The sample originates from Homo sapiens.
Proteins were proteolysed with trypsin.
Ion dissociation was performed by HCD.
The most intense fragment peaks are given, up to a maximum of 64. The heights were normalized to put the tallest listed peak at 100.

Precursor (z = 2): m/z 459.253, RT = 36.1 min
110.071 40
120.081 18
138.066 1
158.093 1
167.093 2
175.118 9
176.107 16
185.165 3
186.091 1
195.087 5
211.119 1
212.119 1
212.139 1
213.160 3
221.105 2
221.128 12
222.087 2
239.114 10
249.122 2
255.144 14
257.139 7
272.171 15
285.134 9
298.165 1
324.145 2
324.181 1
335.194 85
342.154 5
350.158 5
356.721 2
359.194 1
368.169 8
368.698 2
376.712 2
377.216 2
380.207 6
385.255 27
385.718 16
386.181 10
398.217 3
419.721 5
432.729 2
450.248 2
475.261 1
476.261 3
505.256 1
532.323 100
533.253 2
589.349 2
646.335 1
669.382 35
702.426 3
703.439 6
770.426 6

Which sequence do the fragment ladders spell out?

For precursor m/z 459.253 and charge 2+: neutral mass 916.491 Da.

The y ions, taken from the C-terminus, build up from water plus a proton (19.018):
y1 175.118: +156.100 = R
y2 272.171: +97.053 = P
y3 385.255: +113.084 = L/I
y4 532.323: +147.068 = F
y5 669.382: +137.059 = H
y6 770.426: +101.044 = T
Step from the final y ion to the whole peptide (MH+): 147.07 = F

b ladder, read from the N-terminal end, beginning with a proton (1.007):
b2 249.122: +248.115 = perhaps F + T (order unknown)
b3 386.181: +137.059 = H
b4 533.253: +147.072 = F
b5 646.335: +113.082 = L/I
Taking water and the last b ion from MH+ leaves 253.15 = perhaps P + R (order unknown)

Match: FTHFLPR, calculated mass 916.492 Da. These steps cannot tell L from I.

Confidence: very strong
Interpreted peaks:
| m/z | ion |
|---|---|
| 175.118 | y(1) |
| 272.171 | y(2) |
| 385.255 | y(3) |
| 532.323 | y(4) |
| 669.382 | y(5) |
| 335.194 | y(5)(2+) |
| 770.426 | y(6) |
| 385.718 | y(6)(2+) |
| 249.122 | b(2) |
| 386.181 | b(3) |
| 533.253 | b(4) |
| 646.335 | b(5) |
| 158.093 | y(1)-17 |
| 255.144 | y(2)-17 |
| 376.712 | y(6)-18(2+) |
| 368.169 | b(3)-18 |
| 221.128 | a(2) |
| 505.256 | a(4) |
| 450.248 | precursor-18(2+) |
| 211.119 | internal TH-28 |
| 239.114 | internal TH |
| 257.139 | internal HF-28 |
| 285.134 | internal HF |
| 398.217 | internal HFL |
| 110.071 | H immonium |
| 120.081 | F immonium |